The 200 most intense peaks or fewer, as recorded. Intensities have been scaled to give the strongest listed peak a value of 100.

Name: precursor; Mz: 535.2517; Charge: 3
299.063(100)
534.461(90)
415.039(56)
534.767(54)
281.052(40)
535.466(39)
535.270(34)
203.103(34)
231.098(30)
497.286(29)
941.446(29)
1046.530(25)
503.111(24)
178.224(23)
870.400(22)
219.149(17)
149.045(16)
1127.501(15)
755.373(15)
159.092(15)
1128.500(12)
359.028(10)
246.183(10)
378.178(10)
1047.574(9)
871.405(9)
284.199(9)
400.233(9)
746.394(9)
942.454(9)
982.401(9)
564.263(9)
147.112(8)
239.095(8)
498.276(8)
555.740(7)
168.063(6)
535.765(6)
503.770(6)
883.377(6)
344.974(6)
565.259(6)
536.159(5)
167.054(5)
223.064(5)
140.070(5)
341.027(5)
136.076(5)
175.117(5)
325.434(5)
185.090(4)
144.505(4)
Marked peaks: y(1) (147.112); y(2) (246.183); y(4) (498.276); y(7) (755.373); y(8) (870.400); y(9) (941.446); y(10) (1127.501); y(10)++ (564.263); b(2) (231.098); y(10)-NH3++ (555.740); a(2) (203.103); Imm-W (159.092); y(8) isotope (871.405); y(9) isotope (942.454); y(10) isotope (1128.500)
Potential peptides:
#1 TEFVWADGAEHDVK (confidence 0.99)
Mods: none; Precursor error: +1.1 ppm; Matched intensity: 25%; Bonds covered: 8 of 13; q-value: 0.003; Neutral mass: 1602.733 Da; Residues whose order the peaks leave open: T1-E2, F3-V4, G8-E10, H11-D12

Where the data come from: Sampled organism(s): Pyropia haitanensis. The study asks how the intertidal red alga Neoporphyra haitanensis responds at the protein level to desiccation and rehydration cycling. Thalli were air-dried to set relative water contents and then rehydrated. These runs compare fully hydrated thalli with thalli dried to 5% relative water content, using label-free proteomics. For digestion, trypsin was used. Setup: Orbitrap Fusion Lumos, HCD.